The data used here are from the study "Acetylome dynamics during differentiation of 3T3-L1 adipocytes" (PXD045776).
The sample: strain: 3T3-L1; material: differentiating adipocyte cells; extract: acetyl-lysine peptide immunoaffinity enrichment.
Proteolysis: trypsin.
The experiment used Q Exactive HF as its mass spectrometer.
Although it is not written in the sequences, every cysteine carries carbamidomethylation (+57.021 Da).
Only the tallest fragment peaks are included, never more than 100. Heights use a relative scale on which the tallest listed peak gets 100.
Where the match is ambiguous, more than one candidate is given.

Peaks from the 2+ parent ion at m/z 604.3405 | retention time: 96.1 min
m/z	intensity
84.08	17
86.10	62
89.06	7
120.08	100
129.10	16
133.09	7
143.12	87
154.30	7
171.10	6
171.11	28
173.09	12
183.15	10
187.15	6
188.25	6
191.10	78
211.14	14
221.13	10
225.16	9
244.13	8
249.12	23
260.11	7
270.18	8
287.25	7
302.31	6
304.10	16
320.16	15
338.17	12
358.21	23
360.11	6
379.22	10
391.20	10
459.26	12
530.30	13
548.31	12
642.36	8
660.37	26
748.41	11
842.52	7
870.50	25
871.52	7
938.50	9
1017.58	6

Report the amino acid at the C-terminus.
The residue is alanine (A).

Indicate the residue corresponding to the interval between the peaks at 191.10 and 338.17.
The gap amounts to 147.07; the matching residue is phenylalanine (F) at residue mass 147.07.

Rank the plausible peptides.
GLVDKFPLFTA
Est. probability: 0.99

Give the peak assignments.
{"imm K-NH3": 84.08, "imm L/I": 86.10, "imm F": 120.08, "a2": 143.12, "b2": 171.11, "y2-H2O": 173.09, "internal PL-CO": 183.15, "y2": 191.10, "internal PL": 211.14, "internal FT-CO": 221.13, "internal DK": 244.13, "internal FT": 249.12, "b3": 270.18, "y3-H2O": 320.16, "y3": 338.17, "internal FPL": 358.21, "b7++": 379.22, "internal PLFT": 459.26, "y5-H2O": 530.30, "y5": 548.31, "b6-H2O": 642.36, "b6": 660.37, "b8": 870.50, "y8": 938.50, "b9": 1017.58}

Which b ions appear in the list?
b2, b3, b6, b7, b8 and b9.

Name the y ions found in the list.
y2, y3, y5 and y8.